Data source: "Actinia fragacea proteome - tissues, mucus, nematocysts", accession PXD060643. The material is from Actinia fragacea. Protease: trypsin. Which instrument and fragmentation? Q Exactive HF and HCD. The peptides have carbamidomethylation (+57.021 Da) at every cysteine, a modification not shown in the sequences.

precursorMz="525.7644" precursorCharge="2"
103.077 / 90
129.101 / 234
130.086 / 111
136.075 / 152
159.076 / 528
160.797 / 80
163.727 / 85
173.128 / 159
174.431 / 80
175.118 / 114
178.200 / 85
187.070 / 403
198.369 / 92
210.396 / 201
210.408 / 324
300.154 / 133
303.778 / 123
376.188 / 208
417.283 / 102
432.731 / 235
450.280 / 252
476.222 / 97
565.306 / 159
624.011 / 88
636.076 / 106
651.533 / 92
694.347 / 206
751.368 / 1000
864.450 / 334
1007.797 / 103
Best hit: DALGEDKFR (confident)
Monoisotopic mass: 1049.5142 Da | Cleavages seen: 6 of 8 | Measured neutral mass: 1049.514 Da
Peaks accounted for: a2 159.076 | y1 175.118 | b2 187.070 | b3 300.154 | y6++ 376.188 | y7++ 432.731 | y3 450.280 | y4 565.306 | y5 694.347 | y6 751.368 | y7 864.450